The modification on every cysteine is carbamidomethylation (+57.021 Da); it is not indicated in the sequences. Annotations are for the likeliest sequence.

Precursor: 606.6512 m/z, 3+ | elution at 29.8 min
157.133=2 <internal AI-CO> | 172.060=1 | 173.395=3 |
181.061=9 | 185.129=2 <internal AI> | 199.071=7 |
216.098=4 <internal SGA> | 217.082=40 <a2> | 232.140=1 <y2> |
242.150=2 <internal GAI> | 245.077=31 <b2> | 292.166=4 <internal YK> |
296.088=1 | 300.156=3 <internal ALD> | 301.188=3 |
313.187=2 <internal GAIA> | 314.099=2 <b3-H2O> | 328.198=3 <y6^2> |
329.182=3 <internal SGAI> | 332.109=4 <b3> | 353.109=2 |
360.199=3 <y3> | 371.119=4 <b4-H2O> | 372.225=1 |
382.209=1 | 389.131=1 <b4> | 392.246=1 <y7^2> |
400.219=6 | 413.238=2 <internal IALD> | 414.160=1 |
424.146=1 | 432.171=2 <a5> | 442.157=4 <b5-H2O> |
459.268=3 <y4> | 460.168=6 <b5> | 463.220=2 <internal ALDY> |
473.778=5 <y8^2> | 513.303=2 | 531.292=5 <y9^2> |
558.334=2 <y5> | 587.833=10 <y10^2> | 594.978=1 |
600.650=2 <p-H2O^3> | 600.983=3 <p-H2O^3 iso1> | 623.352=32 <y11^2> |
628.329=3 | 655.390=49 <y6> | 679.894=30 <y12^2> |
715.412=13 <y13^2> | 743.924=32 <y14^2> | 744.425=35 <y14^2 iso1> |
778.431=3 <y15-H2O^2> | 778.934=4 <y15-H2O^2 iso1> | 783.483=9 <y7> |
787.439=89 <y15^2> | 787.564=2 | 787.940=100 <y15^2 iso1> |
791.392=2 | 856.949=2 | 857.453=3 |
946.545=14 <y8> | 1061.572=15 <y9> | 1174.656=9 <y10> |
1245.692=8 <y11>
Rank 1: DESGAIALDYKPVVQGR
Assignment confidence: confident
Modified residues: none
Elemental formula: C79H128N22O27
Error: -0.1 ppm
Bond coverage: 14 of 16
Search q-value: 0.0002
Taxon: Ferrimicrobium acidiphilum
Observed mass: 1816.932 Da
Residues the ladder does not order: D1-E2, G16-R17

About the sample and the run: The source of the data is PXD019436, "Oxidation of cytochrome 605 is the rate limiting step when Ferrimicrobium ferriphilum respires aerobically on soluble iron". The biological source of the sample is Ferrimicrobium acidiphilum DSM 19497. Cleaved with trypsin. MS instrument: Orbitrap Fusion | fragmentation: HCD.